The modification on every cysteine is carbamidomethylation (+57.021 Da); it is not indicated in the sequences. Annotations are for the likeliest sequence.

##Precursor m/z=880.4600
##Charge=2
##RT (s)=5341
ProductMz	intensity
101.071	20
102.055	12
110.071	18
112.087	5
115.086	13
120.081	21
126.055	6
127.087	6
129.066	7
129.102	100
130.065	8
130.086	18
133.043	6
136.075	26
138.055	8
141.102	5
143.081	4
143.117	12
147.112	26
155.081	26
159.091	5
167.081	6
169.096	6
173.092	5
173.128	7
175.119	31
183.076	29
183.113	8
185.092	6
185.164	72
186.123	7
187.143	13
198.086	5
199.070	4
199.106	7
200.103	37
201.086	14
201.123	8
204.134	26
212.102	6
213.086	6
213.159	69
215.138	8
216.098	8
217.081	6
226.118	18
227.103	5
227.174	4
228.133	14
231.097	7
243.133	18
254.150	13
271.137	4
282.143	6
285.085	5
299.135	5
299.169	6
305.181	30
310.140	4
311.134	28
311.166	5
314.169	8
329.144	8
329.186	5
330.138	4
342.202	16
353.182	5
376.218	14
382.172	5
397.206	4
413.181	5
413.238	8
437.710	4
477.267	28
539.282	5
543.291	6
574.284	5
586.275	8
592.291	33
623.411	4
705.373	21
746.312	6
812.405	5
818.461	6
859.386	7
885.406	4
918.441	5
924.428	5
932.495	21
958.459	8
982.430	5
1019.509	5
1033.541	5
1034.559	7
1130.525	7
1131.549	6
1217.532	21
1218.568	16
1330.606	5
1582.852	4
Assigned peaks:
y(1)	147.112
y(2)	204.134
y(3)	305.181
y(4)	376.218
y(5)	477.267
y(6)	592.291
y(7)	705.373
y(8)	818.461
y(10)	932.495
y(11)	1033.541
b(2)	213.159
b(3)	342.202
b(4)	413.238
y(1)-H2O	129.102
y(1)-NH3	130.086
y(2)-H2O	186.123
y(6)-H2O	574.284
y(12)-NH3	1131.549
a(2)	185.164
int(TGG-H2O)	198.086
int(TGG)	216.098
int(GGI)	228.133
int(AQA)	271.137
int(EAQ-H2O)	311.134
int(LEA)	314.169
int(EAQ)	329.144
immonium Q	101.071
immonium E	102.055
Best candidate: VLEAQAN[+0.9840]TGGIIDTATGK
ID confidence: 75%
Close rivals: VLEAQ[+0.9840]ANTGGIIDTATGK, probability 20%
Same sequence; the site is what is uncertain.
Protein's organism: Homo sapiens

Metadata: This one is from Homo sapiens. Conditions of this sample: strain: HUVEC (primary human umbilical vein endothelial cells); material: endothelial cells; treatment: interleukin 1-beta; extract: cytoplasmic fraction; method: Q Exactive, data-dependent acquisition, label-free. The peptides result from digestion with trypsin. Precursors were fragmented using HCD.